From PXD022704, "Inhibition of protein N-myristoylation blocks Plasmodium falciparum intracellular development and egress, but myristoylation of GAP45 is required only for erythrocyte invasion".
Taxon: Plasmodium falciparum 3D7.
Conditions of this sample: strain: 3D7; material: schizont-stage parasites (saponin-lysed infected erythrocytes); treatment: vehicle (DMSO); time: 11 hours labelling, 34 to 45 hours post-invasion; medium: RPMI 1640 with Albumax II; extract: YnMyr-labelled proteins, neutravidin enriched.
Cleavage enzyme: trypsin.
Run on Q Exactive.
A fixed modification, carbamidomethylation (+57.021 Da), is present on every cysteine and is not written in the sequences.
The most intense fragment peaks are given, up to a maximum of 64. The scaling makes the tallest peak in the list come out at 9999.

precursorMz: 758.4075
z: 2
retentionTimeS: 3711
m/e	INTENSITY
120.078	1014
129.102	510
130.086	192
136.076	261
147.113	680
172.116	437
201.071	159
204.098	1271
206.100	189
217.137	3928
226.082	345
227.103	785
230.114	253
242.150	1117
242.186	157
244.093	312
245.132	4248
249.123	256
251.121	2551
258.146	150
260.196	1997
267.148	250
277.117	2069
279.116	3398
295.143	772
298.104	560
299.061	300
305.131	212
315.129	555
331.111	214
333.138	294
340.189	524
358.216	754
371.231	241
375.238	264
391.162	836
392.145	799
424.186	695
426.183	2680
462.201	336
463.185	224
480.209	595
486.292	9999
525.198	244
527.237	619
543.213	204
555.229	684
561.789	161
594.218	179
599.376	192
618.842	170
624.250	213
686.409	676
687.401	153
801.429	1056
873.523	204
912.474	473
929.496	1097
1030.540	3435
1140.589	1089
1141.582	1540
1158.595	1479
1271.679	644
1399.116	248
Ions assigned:
y1 +K: 147.113
y2 +I: 260.196
y4 +PE: 486.292
y5 +I: 599.376
y6 +S: 686.409
y7 +D: 801.429
y8 +Q: 929.496
y10 +QT: 1158.595
y11 +I: 1271.679
b2 +ML: 245.132
b3 +I: 358.216
y1-H2O: 129.102
y1-NH3: 130.086
y2-H2O: 242.186
y3-H2O: 371.231
y8-NH3: 912.474
y10-H2O: 1140.589
y10-NH3: 1141.582
a2: 217.137
internal PE: 227.103
internal QT: 230.114
internal IQ: 242.150
internal QD: 244.093
internal IPE: 340.189
Candidate: MLIQTQDSIPEIK
Reliability: 99%
PTMs: none
Calculated mass: 1514.8014 Da
Precursor mass error: -0.6 ppm
Matched intensity: 55%
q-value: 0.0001
Source protein: ADP/ATP translocase (PF3D7_1037300, Q8IJ34)
Location: 35-47
Organism: Plasmodium falciparum
Precursor neutral mass: 1514.800 Da
Order taken from the database: M1-L2, Q4-T5, P10-E11